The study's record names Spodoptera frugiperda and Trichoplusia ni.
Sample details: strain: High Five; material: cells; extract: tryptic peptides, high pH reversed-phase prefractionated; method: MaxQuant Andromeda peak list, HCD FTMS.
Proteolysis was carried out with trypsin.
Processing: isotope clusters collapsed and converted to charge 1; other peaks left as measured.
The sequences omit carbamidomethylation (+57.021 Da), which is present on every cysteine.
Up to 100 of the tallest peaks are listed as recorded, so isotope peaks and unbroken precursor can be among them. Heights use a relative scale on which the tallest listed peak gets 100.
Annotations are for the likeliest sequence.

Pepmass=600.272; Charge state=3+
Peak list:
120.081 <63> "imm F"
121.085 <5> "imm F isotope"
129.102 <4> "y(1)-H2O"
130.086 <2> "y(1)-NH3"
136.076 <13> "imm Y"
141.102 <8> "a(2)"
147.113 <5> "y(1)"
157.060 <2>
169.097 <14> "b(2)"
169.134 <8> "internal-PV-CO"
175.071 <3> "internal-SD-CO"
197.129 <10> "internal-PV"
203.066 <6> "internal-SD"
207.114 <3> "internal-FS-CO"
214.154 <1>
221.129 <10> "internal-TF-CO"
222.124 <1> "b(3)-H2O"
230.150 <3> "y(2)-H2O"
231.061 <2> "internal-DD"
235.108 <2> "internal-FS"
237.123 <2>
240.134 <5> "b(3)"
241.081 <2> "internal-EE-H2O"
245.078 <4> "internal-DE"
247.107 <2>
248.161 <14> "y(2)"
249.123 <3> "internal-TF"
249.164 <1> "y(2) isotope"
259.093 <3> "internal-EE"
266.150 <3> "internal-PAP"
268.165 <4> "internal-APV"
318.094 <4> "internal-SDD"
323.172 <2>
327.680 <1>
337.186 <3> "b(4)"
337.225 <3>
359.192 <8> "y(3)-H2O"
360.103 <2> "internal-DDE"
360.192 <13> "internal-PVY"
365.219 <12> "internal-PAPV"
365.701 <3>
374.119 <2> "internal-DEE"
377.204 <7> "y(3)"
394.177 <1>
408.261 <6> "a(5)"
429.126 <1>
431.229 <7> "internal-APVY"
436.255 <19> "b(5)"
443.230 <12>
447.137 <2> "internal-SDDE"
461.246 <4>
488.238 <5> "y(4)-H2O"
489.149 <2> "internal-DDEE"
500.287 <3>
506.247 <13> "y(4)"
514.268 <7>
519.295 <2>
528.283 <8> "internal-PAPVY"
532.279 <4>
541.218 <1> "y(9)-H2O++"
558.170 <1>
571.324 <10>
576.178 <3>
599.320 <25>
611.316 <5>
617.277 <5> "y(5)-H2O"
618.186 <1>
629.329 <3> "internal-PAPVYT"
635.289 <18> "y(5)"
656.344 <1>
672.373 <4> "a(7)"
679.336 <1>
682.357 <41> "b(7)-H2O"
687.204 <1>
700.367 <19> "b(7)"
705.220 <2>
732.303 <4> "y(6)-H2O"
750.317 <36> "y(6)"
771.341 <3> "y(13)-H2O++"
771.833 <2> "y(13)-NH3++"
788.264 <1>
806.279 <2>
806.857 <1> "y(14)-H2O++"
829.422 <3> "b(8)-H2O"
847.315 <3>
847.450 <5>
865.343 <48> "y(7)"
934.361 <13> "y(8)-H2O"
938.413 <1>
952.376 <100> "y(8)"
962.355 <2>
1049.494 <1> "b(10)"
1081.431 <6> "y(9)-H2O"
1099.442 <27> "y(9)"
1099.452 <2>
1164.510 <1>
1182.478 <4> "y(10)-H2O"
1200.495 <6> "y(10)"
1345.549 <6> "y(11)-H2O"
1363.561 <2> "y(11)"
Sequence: APAPVYTFSDDEEETK
ID confidence: 99%
Next best: n/a
Modifications: none; Formula: C79H115N17O31; Calculated mass: 1797.7945 Da; Intensity explained: 85%; Cleavages seen: 14 of 15; Measured neutral mass: 1797.794 Da